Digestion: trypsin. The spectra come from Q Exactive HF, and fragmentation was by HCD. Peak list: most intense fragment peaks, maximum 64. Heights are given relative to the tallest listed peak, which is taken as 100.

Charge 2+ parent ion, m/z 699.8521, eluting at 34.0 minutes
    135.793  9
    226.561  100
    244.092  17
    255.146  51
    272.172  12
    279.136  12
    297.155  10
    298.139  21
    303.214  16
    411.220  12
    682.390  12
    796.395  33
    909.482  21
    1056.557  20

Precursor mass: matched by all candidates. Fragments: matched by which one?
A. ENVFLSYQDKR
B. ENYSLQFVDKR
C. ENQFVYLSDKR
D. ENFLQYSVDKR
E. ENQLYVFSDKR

Result: A, ENVFLSYQDKR.

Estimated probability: 99%
Ions assigned: 796.395: y6; 909.482: y7; 1056.557: y8; 244.092: b2; 303.214: y2